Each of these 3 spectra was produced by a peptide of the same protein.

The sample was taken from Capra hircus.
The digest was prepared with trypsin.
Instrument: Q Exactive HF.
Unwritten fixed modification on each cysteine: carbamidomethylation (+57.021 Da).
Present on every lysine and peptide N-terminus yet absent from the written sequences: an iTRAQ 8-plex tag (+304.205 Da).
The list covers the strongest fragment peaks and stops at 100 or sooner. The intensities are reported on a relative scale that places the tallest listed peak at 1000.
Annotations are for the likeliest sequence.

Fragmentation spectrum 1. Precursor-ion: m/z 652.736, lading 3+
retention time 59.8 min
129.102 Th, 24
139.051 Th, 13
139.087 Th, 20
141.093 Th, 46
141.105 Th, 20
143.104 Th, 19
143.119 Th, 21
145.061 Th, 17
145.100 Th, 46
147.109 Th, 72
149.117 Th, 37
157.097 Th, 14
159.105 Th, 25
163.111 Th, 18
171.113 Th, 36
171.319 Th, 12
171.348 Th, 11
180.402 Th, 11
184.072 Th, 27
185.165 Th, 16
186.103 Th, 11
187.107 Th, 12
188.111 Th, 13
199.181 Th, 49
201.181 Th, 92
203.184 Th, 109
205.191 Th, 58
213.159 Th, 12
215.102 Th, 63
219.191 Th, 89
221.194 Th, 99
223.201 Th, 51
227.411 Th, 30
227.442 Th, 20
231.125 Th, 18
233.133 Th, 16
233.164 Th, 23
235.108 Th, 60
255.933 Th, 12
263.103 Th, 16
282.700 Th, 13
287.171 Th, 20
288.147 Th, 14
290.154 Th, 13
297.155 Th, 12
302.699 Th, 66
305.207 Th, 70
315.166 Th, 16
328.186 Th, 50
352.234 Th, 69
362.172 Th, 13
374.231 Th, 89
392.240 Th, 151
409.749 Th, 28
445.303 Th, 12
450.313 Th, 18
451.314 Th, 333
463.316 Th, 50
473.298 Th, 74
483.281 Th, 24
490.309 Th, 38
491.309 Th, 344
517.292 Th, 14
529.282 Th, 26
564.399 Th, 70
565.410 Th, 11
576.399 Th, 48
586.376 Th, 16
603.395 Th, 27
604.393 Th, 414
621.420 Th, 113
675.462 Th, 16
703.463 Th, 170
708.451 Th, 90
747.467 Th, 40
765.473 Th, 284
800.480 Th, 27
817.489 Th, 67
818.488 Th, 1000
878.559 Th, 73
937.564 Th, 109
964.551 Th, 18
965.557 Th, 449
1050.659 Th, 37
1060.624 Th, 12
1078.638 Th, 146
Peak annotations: 451.314 y1, 564.399 y2, 282.700 y2++, 621.420 y3, 708.451 y4, 765.473 y5, 878.559 y6, 392.240 b1, 491.309 b2, 604.393 b3, 703.463 b4, 818.488 b5, 965.557 b6, 1078.638 b7, 302.699 y3-NH3++, 747.467 y5-H2O, 374.231 y5-H2O++, 473.298 b2-H2O, 586.376 b3-H2O, 800.480 b5-H2O, 1060.624 b7-H2O, 463.316 a2, 576.399 a3, 675.462 a4, 937.564 a6, 143.119 internal IG-CO, 145.061 internal GS, 171.113 internal IG, 185.165 internal VL-CO, 187.107 internal VD-CO, 213.159 internal VL, 215.102 internal VD, 235.108 internal DF-CO, 263.103 internal DF, 315.166 internal IGSG, 328.186 internal LVD, 362.172 internal VDF
Best candidate: SVLVDFLIGSGLK, probability 99%

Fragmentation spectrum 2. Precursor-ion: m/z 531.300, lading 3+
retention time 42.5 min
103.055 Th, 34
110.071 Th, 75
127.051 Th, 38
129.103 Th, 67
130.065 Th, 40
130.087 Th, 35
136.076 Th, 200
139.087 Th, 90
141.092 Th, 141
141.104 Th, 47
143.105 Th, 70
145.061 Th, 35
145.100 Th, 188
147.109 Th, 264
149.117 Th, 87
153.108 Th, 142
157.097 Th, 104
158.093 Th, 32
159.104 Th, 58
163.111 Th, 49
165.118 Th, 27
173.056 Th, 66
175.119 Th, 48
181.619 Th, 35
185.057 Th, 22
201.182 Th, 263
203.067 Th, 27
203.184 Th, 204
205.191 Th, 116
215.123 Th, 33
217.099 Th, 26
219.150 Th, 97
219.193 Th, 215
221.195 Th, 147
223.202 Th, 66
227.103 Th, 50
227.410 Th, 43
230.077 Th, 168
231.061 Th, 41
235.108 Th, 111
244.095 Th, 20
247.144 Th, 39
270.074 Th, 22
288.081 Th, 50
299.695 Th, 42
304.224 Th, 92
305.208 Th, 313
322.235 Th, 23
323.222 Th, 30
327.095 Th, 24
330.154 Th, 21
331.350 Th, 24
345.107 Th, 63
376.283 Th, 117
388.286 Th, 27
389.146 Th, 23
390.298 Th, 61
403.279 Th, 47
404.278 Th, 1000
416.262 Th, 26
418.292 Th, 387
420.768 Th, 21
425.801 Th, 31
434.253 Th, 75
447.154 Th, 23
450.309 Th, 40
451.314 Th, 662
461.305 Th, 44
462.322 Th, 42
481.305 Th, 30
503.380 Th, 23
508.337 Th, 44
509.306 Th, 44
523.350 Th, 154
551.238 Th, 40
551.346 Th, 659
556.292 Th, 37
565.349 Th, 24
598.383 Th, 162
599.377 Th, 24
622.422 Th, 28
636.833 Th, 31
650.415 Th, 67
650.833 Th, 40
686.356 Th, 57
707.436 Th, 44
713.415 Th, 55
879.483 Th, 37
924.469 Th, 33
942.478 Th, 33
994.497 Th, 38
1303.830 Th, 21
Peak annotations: 451.314 y1, 598.383 y2, 299.695 y2++, 713.415 y3, 942.478 y6, 404.278 b1, 551.346 b2, 650.415 b3, 707.436 b4, 879.483 b6, 924.469 y6-H2O, 376.283 a1, 523.350 a2, 622.422 a3, 230.077 internal GGD, 288.081 internal GDD
Best candidate: VFVGGDDFK, probability 99%

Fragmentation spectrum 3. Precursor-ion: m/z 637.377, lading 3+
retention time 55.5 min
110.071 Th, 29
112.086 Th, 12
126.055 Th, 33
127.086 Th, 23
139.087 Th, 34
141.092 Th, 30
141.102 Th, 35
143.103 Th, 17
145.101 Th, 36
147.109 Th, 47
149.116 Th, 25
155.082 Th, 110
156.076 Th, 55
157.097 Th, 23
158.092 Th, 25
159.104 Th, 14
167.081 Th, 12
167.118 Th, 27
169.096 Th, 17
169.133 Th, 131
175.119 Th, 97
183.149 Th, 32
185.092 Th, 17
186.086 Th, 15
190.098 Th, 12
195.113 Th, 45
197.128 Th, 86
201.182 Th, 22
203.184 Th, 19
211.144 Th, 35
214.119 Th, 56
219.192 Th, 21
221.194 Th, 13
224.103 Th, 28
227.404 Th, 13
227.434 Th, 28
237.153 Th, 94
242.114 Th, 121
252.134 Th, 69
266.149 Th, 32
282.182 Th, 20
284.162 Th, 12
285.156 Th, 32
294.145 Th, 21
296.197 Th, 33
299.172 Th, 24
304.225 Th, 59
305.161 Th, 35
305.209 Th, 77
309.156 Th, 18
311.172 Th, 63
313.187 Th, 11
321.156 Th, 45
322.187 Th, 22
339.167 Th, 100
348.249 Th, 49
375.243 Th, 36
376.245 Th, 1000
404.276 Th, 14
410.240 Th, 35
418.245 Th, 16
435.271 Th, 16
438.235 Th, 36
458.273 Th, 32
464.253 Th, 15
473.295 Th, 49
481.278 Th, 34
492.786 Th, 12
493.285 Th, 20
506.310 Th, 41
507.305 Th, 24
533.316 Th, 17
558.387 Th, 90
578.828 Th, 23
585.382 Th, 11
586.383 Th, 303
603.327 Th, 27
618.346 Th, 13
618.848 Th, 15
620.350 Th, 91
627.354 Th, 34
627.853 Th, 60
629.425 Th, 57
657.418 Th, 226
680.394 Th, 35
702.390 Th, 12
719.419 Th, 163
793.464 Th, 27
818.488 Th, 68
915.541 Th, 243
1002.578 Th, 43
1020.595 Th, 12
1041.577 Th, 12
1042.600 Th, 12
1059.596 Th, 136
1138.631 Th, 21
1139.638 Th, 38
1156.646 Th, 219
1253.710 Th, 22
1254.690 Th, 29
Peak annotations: 175.119 y1, 322.187 y2, 435.271 y3, 506.310 y4, 620.350 y5, 719.419 y6, 818.488 y7, 915.541 y8, 458.273 y8++, 1002.578 y9, 1059.596 y10, 1156.646 y11, 578.828 y11++, 1253.710 y12, 627.354 y12++, 376.245 b1, 586.383 b3, 657.418 b4, 158.092 y1-NH3, 305.161 y2-NH3, 418.245 y3-NH3, 603.327 y5-NH3, 702.390 y6-NH3, 492.786 y9-H2O++, 1041.577 y10-H2O, 1138.631 y11-H2O, 618.346 y12-H2O++, 558.387 a3, 629.425 a4, 127.086 internal PG-CO, 141.102 internal AP-CO, 155.082 internal PG, 157.097 internal SP-CO, 167.081 internal SP-H2O, 167.118 internal PP-CO, 169.096 internal AP, 169.133 internal PV-CO, 183.149 internal PL-CO, 185.092 internal SP, 186.086 internal NA, 195.113 internal PP, 197.128 internal PV, 211.144 internal PL, 214.119 internal VN, 224.103 internal PGS-H2O, 242.114 internal PGS, 252.134 internal PPG, 266.149 internal APP, 282.182 internal PLA, 284.162 internal SPV, 285.156 internal VNA, 296.197 internal PVV, 299.172 internal NAL, 313.187 internal VVN, 339.167 internal PPGS, 410.240 internal PVVN, 438.235 internal PGSPV, 481.278 internal PVVNA, 112.086 Imm-R-NH3, 618.848 y12-H2O++ isotope
Best candidate: APLAPPGSPVVNALFR, probability 99%

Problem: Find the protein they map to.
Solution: Inositol-3-phosphate synthase 1 (ISYNA1, A0A452FRH9).

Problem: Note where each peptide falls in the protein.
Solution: VFVGGDDFK (297-305), SVLVDFLIGSGLK (313-325), APLAPPGSPVVNALFR (466-481).

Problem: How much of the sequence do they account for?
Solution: That is 38 of 557 residues, so 7%.